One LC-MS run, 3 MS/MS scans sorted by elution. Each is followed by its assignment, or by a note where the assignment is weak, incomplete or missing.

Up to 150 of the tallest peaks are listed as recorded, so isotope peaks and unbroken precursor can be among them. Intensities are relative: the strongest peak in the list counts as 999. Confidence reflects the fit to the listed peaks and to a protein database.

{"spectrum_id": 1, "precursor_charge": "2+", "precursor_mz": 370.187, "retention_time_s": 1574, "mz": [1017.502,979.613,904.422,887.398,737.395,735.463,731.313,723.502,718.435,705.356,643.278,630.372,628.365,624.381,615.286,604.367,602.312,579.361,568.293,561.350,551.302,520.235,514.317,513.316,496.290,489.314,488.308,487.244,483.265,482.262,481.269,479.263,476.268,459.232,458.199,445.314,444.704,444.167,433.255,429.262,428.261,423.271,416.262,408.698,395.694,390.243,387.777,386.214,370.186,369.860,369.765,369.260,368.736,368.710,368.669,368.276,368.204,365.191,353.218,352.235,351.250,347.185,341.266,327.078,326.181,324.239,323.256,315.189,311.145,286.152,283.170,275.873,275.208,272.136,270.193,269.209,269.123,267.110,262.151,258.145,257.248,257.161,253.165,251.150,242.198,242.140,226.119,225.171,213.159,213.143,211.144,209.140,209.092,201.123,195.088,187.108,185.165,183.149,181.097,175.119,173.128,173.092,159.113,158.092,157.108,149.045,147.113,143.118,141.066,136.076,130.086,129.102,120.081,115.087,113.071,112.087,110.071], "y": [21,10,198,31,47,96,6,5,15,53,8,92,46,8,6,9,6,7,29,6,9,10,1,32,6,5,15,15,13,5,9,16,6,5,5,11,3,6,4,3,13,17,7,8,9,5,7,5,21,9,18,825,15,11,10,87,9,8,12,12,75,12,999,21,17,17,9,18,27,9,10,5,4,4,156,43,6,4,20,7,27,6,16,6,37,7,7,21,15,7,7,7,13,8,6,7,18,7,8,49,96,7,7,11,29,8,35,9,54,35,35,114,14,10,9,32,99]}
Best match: not identified
Precursor neutral mass: 738.359 Da

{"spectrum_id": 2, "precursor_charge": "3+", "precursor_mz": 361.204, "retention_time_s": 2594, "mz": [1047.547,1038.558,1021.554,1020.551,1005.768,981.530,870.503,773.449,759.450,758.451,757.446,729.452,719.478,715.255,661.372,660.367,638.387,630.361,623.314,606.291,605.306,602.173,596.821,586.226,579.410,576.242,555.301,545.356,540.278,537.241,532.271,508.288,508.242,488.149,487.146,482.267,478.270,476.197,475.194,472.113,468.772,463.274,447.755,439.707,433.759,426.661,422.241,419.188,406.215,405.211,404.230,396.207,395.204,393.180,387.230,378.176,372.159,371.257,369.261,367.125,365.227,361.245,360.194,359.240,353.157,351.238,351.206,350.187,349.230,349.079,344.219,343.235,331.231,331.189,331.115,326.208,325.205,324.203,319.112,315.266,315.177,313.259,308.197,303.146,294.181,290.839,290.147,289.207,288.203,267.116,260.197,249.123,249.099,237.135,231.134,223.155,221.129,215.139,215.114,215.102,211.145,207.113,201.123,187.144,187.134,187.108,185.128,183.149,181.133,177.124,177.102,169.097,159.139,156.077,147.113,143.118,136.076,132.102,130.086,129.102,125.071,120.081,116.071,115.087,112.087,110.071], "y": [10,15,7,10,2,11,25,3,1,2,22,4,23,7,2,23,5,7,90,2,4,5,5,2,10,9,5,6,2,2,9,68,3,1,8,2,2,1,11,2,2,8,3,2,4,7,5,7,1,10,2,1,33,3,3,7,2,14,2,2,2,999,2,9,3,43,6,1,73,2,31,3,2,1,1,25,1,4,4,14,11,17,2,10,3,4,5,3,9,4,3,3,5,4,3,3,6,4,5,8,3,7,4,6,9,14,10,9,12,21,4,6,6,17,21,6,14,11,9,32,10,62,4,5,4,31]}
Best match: NPPIKLEDR
Posterior probability: 0.85
Chemical formula: C47H80N14O15 | Calculated monoisotopic mass: 1080.5928 Da | Precursor neutral mass: 1080.590 Da
Fragment annotation:
m/z 290.147: y2+
m/z 419.188: y3+
m/z 532.271: y4+
m/z 660.367: y5+
m/z 773.449: y6+
m/z 387.230: y6++
m/z 870.503: y7+
m/z 290.839: y7+++
m/z 422.241: b4+
m/z 404.230: b4-H2O+
m/z 405.211: b4-NH3+
m/z 112.087: Imm-R-NH3
m/z 406.215: b4-NH3+ 13C
m/z 661.372: y5+ 13C

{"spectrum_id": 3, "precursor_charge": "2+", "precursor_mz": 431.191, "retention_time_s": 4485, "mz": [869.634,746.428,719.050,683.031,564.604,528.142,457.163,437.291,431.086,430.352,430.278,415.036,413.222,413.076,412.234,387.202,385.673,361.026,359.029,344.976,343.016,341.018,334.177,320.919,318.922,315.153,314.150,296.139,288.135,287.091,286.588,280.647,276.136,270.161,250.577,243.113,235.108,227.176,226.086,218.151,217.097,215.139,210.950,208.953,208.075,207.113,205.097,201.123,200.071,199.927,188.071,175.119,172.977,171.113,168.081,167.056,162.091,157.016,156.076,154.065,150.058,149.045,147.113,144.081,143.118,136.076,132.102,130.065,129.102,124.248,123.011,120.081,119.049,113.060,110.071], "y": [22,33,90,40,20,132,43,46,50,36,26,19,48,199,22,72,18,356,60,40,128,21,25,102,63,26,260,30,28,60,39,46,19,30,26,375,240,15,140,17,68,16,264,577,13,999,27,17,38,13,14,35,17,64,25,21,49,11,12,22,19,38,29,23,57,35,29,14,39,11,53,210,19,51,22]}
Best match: no reliable match
Precursor neutral mass: 860.367 Da

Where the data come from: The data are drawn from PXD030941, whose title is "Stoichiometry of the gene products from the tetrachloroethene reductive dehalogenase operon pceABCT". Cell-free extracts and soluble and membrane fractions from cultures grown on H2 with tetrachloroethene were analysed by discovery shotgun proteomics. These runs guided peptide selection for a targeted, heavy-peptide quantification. Cleaved with trypsin. For these measurements the instrument was Orbitrap Exploris 480.